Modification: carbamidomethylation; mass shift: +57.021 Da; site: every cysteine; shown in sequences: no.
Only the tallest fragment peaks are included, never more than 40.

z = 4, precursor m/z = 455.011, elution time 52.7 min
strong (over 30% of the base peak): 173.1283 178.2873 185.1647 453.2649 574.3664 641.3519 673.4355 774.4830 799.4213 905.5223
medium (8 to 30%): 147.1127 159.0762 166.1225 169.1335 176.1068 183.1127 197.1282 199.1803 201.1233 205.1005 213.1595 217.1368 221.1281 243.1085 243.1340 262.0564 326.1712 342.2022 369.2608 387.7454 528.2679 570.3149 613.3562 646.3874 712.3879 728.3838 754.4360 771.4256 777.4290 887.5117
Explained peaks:
147.11 y1
574.37 y5
673.44 y6
774.48 y7
387.75 y7^2
905.52 y8
453.26 y8^2
159.08 b2
728.38 b6
799.42 b7
887.51 y8-H2O
771.43 a7
173.13 TV-CO internal
183.11 TV-H2O internal
185.16 VL-CO internal
201.12 TV internal
213.16 VL internal
369.26 VLR internal
528.27 RWNA internal
570.31 IRWN internal
Peptide candidates:
1) SAIRWNAIMTVLRASK (confident)
Formula: C80H137N25O21S
Theoretical neutral mass: 1816.0142 Da
Bonds covered: 8 of 15
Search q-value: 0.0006
From protein: Pyruvate dehydrogenase E1 component (aceE, P0AFG9)
Measured neutral mass: 1816.015 Da
Residues the ladder does not order: S1-A2, I3-N6, L12-S15

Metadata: Taxonomy: Escherichia coli. Conditions of this sample: run type: fraction series; strain: K12; material: affinity pull-down eluate from cell lysate; genotype: SPA-tagged yacL; treatment: anti-FLAG pull-down, bait YacL; extract: sulfo-SDA crosslinked tryptic peptides, peptide size exclusion fraction; fraction: SEC fraction 09. The proteins were cleaved with trypsin. The measurements were made on Orbitrap Fusion Lumos.